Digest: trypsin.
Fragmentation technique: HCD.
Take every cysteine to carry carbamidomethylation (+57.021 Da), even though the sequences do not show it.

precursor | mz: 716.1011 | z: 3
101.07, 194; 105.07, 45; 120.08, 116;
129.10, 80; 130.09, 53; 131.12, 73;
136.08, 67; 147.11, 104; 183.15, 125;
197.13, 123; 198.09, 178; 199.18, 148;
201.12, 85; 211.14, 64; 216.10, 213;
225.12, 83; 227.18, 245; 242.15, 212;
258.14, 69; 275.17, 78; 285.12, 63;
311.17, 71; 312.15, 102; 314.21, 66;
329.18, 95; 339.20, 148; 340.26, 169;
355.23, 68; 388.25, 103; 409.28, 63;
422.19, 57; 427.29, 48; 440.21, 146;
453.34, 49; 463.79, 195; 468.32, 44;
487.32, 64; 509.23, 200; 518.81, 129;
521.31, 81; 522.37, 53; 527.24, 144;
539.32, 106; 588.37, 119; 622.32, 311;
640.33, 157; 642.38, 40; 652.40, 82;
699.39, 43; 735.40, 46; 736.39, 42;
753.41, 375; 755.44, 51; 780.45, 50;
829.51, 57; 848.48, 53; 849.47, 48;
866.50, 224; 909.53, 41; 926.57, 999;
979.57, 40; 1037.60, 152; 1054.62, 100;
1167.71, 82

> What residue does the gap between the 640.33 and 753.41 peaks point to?
Gap: 113.08 | Match: leucine or isoleucine (L/I) | Residue mass: 113.08

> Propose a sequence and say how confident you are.
1. (-17.03)-QISQSILLLLQPLQTVIQK	high, 99%

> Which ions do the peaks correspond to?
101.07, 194 [immonium Q]; 105.07, 45 [?]; 120.08, 116 [?];
129.10, 80 [y1-H2O]; 130.09, 53 [y1-NH3]; 131.12, 73 [?];
136.08, 67 [?]; 147.11, 104 [y1]; 183.15, 125 [int PL-CO];
197.13, 123 [a2]; 198.09, 178 [int SQ-H2O]; 199.18, 148 [int IL-CO];
201.12, 85 [int IS]; 211.14, 64 [int PL]; 216.10, 213 [int SQ];
225.12, 83 [b2]; 227.18, 245 [int IL]; 242.15, 212 [int LQ];
258.14, 69 [y2-NH3]; 275.17, 78 [y2]; 285.12, 63 [?];
311.17, 71 [int ISQ-H2O]; 312.15, 102 [b3]; 314.21, 66 [int SIL];
329.18, 95 [int ISQ]; 339.20, 148 [int LQP]; 340.26, 169 [int ILL];
355.23, 68 [int LLQ]; 388.25, 103 [y3]; 409.28, 63 [?];
422.19, 57 [?]; 427.29, 48 [int SILL]; 440.21, 146 [?];
453.34, 49 [int ILLL]; 463.79, 195 [y8++]; 468.32, 44 [int LLLQ];
487.32, 64 [y4]; 509.23, 200 [b5-H2O]; 518.81, 129 [y9-H2O++];
521.31, 81 [?]; 522.37, 53 [?]; 527.24, 144 [b5];
539.32, 106 [int PLQTV]; 588.37, 119 [y5]; 622.32, 311 [b6-H2O];
640.33, 157 [b6]; 642.38, 40 [?]; 652.40, 82 [int PLQTVI];
699.39, 43 [y6-NH3]; 735.40, 46 [b7-H2O]; 736.39, 42 [b7-NH3];
753.41, 375 [b7]; 755.44, 51 [?]; 780.45, 50 [?];
829.51, 57 [y7]; 848.48, 53 [b8-H2O]; 849.47, 48 [b8-NH3];
866.50, 224 [b8]; 909.53, 41 [y8-NH3]; 926.57, 999 [y8];
979.57, 40 [b9]; 1037.60, 152 [y9-NH3]; 1054.62, 100 [y9];
1167.71, 82 [y10]

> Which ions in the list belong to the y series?
y1, y2, y3, y4, y5, y7, y8, y9 and y10.

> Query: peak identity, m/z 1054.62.
That peak, m/z 1054.62, is y9: the last 9 residues (QPLQTVIQK), charge 1+.